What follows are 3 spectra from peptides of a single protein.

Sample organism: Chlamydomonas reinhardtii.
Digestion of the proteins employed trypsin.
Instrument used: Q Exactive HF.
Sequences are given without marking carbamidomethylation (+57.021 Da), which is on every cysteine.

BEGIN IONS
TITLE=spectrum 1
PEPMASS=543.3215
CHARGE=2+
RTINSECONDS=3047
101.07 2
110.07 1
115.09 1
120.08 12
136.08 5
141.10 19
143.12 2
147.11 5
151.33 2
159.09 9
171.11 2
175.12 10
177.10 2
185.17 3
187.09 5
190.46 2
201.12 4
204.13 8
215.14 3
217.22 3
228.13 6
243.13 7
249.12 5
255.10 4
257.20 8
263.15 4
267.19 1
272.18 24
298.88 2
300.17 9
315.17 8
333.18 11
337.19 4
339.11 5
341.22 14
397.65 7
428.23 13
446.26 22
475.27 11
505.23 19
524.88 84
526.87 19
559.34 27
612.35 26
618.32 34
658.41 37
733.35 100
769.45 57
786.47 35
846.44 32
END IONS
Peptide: IWQVLIEGK
Assignment confidence: 0.99
Annotated peaks: 101.07 -> imm Q, 147.11 -> y1, 159.09 -> imm W, 204.13 -> y2, 272.18 -> a2, 300.17 -> b2, 315.17 -> y3-H2O, 333.18 -> y3, 341.22 -> internal QVL, 428.23 -> b3, 446.26 -> y4, 559.34 -> y5, 658.41 -> y6, 769.45 -> y7-NH3, 786.47 -> y7

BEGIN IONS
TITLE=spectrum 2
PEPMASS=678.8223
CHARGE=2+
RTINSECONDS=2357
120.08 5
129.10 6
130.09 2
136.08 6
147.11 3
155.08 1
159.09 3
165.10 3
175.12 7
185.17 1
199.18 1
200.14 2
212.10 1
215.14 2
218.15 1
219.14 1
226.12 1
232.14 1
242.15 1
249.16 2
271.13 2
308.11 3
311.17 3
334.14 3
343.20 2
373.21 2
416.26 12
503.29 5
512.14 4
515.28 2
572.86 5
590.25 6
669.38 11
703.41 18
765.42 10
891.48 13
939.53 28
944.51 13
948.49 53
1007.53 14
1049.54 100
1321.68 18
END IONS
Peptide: FCTGGMSLGAISR
Assignment confidence: 0.99
Annotated peaks: 120.08 -> imm F, 175.12 -> y1, 242.15 -> internal LGA, 308.11 -> b2, 343.20 -> y7-H2O^2+, 503.29 -> y5, 703.41 -> y7, 891.48 -> y9, 948.49 -> y10, 1049.54 -> y11

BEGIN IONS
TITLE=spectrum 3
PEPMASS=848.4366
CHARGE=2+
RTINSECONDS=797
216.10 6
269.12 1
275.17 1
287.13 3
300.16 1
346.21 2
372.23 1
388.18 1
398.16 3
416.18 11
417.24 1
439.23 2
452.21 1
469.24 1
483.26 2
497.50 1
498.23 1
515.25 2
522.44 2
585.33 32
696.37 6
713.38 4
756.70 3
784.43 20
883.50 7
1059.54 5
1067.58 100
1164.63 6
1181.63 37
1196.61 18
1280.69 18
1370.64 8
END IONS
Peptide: NTAEVNPSVAQPAAAGAK
Assignment confidence: 0.99
Annotated peaks: 216.10 -> b2, 269.12 -> b3-H2O, 275.17 -> y3, 287.13 -> b3, 300.16 -> internal AEV, 346.21 -> y4, 388.18 -> a4, 398.16 -> b4-H2O, 416.18 -> b4, 417.24 -> y5, 439.23 -> internal PAAAGA, 483.26 -> internal PSVAQ, 585.33 -> y7, 696.37 -> y8-NH3, 784.43 -> y9, 883.50 -> y10, 1067.58 -> y12, 1181.63 -> y13, 1280.69 -> y14

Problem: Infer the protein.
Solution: glutamate synthase (ferredoxin) (CHLRE_12g514050v5, A0A2K3D3L7).